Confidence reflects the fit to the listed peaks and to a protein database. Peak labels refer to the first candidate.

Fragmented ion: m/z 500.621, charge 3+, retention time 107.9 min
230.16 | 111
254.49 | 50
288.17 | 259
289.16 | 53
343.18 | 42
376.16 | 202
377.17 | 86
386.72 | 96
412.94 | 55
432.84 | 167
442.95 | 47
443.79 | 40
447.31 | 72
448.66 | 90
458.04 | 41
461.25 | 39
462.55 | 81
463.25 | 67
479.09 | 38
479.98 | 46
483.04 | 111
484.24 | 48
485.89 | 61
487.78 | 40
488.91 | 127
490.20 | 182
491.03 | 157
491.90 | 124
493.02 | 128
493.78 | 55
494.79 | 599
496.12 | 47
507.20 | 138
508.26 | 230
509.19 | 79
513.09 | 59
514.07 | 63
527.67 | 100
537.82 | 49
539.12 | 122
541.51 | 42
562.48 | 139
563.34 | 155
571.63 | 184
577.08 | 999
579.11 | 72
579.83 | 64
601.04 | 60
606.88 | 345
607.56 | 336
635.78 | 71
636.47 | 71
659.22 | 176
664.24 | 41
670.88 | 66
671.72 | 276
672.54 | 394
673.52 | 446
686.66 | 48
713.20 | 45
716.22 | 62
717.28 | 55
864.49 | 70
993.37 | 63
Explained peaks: 432.84 [b5 2+] | 490.20 [y6 2+] | 494.79 [parent-H2O 3+] | 571.63 [y7 2+] | 607.56 [a3] | 636.47 [y3] | 864.49 [b5]
Interpretation: [TMT6plex]-EYLDNFIK[TMT6plex]
Conf.: moderate

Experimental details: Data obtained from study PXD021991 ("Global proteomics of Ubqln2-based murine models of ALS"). The study's record names Homo sapiens and Mus musculus. Experimental condition: material: hippocampus; tmt channels: Ubqln2 knockout and wild type littermates mixed; method: TMT10-plex SPS-MS3, Orbitrap Fusion; fraction: 10. Proteins were subjected to digestion with trypsin. The technique used to fragment the peptides was CID. Fragments were measured at unit resolution, so match them within 0.5 m/z.